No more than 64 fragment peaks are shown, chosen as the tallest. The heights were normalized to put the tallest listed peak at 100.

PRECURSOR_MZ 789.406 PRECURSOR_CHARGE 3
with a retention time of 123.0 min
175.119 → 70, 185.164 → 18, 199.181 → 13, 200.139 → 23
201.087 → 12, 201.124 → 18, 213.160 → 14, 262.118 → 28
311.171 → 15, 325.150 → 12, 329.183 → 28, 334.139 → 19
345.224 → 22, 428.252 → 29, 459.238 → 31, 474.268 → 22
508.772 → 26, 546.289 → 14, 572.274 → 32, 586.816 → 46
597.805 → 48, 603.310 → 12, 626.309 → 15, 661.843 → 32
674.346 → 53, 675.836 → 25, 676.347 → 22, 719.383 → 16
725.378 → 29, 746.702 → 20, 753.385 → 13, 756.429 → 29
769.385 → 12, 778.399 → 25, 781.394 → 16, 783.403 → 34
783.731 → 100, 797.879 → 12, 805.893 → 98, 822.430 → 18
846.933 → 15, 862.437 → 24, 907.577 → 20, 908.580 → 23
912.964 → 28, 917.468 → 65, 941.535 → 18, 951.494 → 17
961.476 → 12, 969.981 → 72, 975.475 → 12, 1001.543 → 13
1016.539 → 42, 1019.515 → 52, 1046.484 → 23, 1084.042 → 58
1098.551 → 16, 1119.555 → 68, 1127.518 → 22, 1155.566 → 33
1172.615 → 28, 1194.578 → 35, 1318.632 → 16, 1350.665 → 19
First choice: KAEVNTIPGFDGVVKDAEEAVR with a sodium ion in place of a proton (+21.982 Da) (unlocalised) (good, 90%)
Protein: Propionyl-CoA carboxylase alpha chain, mitochondrial (PCCA, P05165) | Location: 186-207 | Species: Homo sapiens | Observed mass: 2365.196 Da
Interpreted peaks:
175.119 → 70 y1, 185.164 → 18 none, 199.181 → 13 none, 200.139 → 23 b2
201.087 → 12 AE internal, 201.124 → 18 none, 213.160 → 14 none, 262.118 → 28 none
311.171 → 15 b3-H2O, 325.150 → 12 none, 329.183 → 28 b3, 334.139 → 19 none
345.224 → 22 y3, 428.252 → 29 b4, 459.238 → 31 y8(2+), 474.268 → 22 y4
508.772 → 26 y9(2+), 546.289 → 14 none, 572.274 → 32 none, 586.816 → 46 y11(2+)
597.805 → 48 none, 603.310 → 12 y5, 626.309 → 15 b12(2+), 661.843 → 32 none
674.346 → 53 y6, 675.836 → 25 b13(2+), 676.347 → 22 none, 719.383 → 16 none
725.378 → 29 b14(2+), 746.702 → 20 y21(3+), 753.385 → 13 none, 756.429 → 29 b7
769.385 → 12 none, 778.399 → 25 none, 781.394 → 16 none, 783.403 → 34 precursor-H2O(3+)
783.731 → 100 precursor-NH3(3+), 797.879 → 12 none, 805.893 → 98 y15(2+), 822.430 → 18 none
846.933 → 15 b16(2+), 862.437 → 24 y16(2+), 907.577 → 20 none, 908.580 → 23 none
912.964 → 28 y17(2+), 917.468 → 65 y8, 941.535 → 18 none, 951.494 → 17 none
961.476 → 12 y18-NH3(2+), 969.981 → 72 y18(2+), 975.475 → 12 none, 1001.543 → 13 none
1016.539 → 42 y9, 1019.515 → 52 y19(2+), 1046.484 → 23 none, 1084.042 → 58 y20(2+)
1098.551 → 16 none, 1119.555 → 68 y21(2+), 1127.518 → 22 none, 1155.566 → 33 none
1172.615 → 28 none, 1194.578 → 35 b11, 1318.632 → 16 none, 1350.665 → 19 b13

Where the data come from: The study covers Homo sapiens and Mus musculus. Cleaved with trypsin. Note that the instrument was Q Exactive.